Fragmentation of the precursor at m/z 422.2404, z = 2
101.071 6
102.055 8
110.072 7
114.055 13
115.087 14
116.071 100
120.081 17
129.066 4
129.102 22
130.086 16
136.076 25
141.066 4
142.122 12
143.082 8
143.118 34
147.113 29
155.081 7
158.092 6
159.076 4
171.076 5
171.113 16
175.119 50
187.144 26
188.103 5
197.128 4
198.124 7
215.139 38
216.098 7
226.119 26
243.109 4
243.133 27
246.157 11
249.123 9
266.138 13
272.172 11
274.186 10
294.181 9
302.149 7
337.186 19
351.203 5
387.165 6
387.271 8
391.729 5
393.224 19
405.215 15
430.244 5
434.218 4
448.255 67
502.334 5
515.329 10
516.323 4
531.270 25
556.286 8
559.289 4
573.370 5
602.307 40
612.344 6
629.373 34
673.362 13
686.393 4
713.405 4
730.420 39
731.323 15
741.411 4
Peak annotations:
101.071	immonium Q
120.081	immonium F
129.102	y1-H2O
130.086	y1-NH3
143.118	a2
147.113	y1
171.113	b2
294.181	y2
302.149	int(PGF)
337.186	y6 2+
351.203	y3
430.244	y4-H2O
448.255	y4
559.289	y5-NH3
673.362	y6
Proposed peptide: VAPQPGFK - high
Calculated monoisotopic mass: 842.4650 Da; Intensity explained: 27%; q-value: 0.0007; Protein match: Uncharacterized protein (CHLRE_16g654800v5, A0A2K3CT47); Position in protein: 1621-1628; Species: Chlamydomonas reinhardtii; Order taken from the database: V1-A2, P3-Q4
Probably co-isolated: ITNQLVR [z=2] - y1 175.119, b2 215.139, y2 274.186, y3 387.271, y4 515.329, y5 629.373, y6 730.420

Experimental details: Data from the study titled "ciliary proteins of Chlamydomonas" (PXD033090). The sample is from Chlamydomonas reinhardtii. Sample conditions: strain: 21gr (CC-1690, mt+); genotype: wild type; material: cilia. Digestion enzyme: trypsin. Instrument: Q Exactive HF; fragmentation: HCD.